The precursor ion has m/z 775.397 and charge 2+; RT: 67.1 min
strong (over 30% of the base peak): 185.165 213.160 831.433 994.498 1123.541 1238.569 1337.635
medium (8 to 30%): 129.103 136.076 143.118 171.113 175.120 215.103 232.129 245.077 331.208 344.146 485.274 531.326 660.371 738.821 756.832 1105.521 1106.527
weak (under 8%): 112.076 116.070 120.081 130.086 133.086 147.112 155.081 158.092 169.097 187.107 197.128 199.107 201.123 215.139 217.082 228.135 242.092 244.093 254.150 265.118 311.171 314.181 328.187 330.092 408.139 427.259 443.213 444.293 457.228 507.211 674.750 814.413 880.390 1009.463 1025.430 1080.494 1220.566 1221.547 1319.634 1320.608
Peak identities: y1 +R = 175.12, y3 +GV = 331.21, y4 +I = 444.29, y5 +S = 531.33, y6 +E = 660.37, y8 +GN = 831.43, y9 +Y = 994.50, y10 +E = 1123.54, y11 +D = 1238.57, y12 +V = 1337.64, b2 +VI = 213.16, b4 +VD = 427.26, y1-NH3 = 158.09, y3-NH3 = 314.18, y8-NH3 = 814.41, y10-H2O = 1105.52, y11-H2O = 1220.57, y11-NH3 = 1221.55, y12-H2O = 1319.63, y12-NH3 = 1320.61, a2 = 185.17, internal IG-CO = 143.12, internal IG = 171.11, internal VD-CO = 187.11, internal SI = 201.12, internal VD = 215.10, internal ES = 217.08, internal NE = 244.09, internal DE = 245.08, internal IVD = 328.19, internal VDE = 344.15, internal DEY = 408.14, internal IVDE = 457.23, internal VDEY = 507.21, imm. Y = 136.08, y10-H2O M+1 = 1106.53
Best hit: VIVDEYGNESIGVR (99%)
Modifications: none
Elemental formula: C67H108N18O24
Explained intensity: 81%
Backbone bonds with an ion: 10 of 13
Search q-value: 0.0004
From protein: Dihydrolipoamide acetyltransferase component of pyruvate dehydrogenase complex (sucB, I7GD73)
Location: 531-544
Protein's organism: Mycolicibacterium smegmatis
Neutral mass: 1548.779 Da

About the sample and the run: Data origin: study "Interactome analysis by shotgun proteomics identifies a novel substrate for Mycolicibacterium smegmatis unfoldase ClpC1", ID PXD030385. Taxon: Mycolicibacterium smegmatis MC2 155. Conditions of this sample: strain: MC2155; treatment: anti-FLAG co-immunoprecipitation. The digesting enzyme was trypsin. Instrument used: Q Exactive.